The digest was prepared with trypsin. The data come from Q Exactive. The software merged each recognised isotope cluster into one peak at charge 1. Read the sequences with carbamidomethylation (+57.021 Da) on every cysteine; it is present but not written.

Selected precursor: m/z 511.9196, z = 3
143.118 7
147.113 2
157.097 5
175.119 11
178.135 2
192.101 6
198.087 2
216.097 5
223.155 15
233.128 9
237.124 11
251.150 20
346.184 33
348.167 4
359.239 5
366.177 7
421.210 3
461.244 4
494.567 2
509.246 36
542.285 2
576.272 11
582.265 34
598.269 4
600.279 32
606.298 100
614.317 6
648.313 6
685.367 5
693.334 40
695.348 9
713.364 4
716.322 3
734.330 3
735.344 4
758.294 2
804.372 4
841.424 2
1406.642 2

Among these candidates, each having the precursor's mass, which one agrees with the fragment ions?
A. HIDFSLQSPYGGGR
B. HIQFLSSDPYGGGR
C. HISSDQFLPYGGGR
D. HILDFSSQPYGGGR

Result: A, HIDFSLQSPYGGGR.

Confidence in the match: 0.99
Fragment matches:
y1: 175.119
int. QS-18: 198.087
int. QS: 216.097
a2: 223.155
b2: 251.150
y4: 346.184
b3-18: 348.167
b3: 366.177
b7(2+): 421.210
y5: 509.246
y11-17(2+): 576.272
b5-18: 582.265
b5: 600.279
y6: 606.298
a6: 685.367
y7: 693.334
b6-18: 695.348
b6: 713.364
y8-17: 804.372
b7: 841.424